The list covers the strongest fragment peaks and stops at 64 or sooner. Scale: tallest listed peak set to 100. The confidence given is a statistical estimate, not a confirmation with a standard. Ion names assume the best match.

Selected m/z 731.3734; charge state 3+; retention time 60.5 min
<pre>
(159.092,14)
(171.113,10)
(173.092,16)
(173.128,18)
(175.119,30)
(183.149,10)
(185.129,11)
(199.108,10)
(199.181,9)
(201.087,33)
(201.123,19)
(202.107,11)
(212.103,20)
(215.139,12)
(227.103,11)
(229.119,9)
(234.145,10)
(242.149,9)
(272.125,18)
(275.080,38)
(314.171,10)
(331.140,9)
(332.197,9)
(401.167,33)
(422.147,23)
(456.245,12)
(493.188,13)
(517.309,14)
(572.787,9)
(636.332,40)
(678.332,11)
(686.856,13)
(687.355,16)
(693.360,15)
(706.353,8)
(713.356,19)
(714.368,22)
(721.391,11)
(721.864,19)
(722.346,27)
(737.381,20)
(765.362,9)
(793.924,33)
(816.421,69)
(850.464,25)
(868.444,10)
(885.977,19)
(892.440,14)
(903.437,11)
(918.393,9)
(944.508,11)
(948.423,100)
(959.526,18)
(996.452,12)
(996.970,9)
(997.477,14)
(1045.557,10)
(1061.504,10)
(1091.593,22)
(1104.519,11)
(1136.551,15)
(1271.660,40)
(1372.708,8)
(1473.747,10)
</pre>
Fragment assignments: 816.421 is y7 | 1271.660 is y11 | 636.332 is y11^2 | 275.080 is b2 | 401.167 is PSDT internal | 793.924 is y14^2 | 175.119 is y1 | 850.464 is y15^2 | 422.147 is b3 | 737.381 is b13^2 | 885.977 is y16^2 | 959.526 is y17^2 | 687.355 is y12^2 M+1 | 693.360 is y18^3 | 517.309 is y4 | 493.188 is b4 | 686.856 is y12^2 | 456.245 is PETK internal | 903.437 is b8-H2O | 944.508 is y8 | 1473.747 is b13 | 1045.557 is y9 | 332.197 is FAL internal | 1372.708 is y12
Likeliest peptide: NC[Carbamidomethyl]FALLTTPETKPSDTQIR
Chance of being right: 99%
Modifications: carbamidomethylation on C2
Chemical formula: C94H154N26O32S
Mass error: +1.8 ppm
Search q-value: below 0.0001
Stretches of unproven order: L6-T7, P9-E10, S14-D15, T16-I18

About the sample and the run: The origin of the sample is Mus musculus. Recorded for this sample: strain: C57BL/6; material: jejunum enterocytes. Cleavage enzyme: trypsin. The method of fragmentation was HCD.